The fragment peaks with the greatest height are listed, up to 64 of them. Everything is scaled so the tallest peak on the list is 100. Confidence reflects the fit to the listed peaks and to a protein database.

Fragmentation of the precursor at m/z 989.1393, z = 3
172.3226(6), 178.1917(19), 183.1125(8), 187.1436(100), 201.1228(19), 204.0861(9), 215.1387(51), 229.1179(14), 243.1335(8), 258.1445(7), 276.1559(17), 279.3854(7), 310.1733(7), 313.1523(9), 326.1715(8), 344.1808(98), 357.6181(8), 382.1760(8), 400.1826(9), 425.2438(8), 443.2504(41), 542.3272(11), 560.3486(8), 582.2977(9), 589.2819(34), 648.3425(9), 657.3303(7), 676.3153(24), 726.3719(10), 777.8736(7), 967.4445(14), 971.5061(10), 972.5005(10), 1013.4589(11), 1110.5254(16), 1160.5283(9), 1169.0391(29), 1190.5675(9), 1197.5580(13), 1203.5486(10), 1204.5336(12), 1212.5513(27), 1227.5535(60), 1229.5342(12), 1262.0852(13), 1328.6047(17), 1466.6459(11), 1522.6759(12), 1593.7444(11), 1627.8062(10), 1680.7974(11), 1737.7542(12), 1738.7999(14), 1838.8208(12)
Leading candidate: TLEVVSPSQSVTGSAGHTPYYQSPTDEK
Assignment confidence: near certain
Not ruled out: none
Molecular formula: C128H197N33O48
Monoisotopic mass: 2964.3989 Da
Mass error: -0.9 ppm
Matched intensity: 72%
From protein: Microtubule-associated protein 1B (MAP1B, P46821)
Species: Homo sapiens
Ions assigned: 183.11 is int VT-H2O, 187.14 is a2, 201.12 is int VT, 215.14 is b2, 229.12 is int EV, 243.13 is int LE, 258.14 is y2-H2O, 276.16 is y2, 313.15 is int PSQ, 326.17 is b3-H2O, 344.18 is b3, 400.18 is int SPSQ, 425.24 is b4-H2O, 443.25 is b4, 542.33 is b5, 589.28 is y5, 676.32 is y6, 967.44 is y8, 1160.53 is y22-NH3 2+, 1169.04 is y22 2+, 1203.55 is y23-H2O 2+, 1212.55 is y23 2+, 1227.55 is y10, 1262.09 is y24 2+, 1328.60 is y11, 1522.68 is y13, 1737.75 is y16, 1838.82 is y17

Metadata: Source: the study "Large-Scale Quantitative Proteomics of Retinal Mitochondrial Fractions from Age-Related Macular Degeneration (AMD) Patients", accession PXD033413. The sample was prepared from Homo sapiens. Sample conditions: material: retinal pigment epithelium, organelle-enriched fraction; clinical group: no AMD (Minnesota Grading System stage 1). For digestion, trypsin was used. Spectra from Orbitrap Fusion Lumos.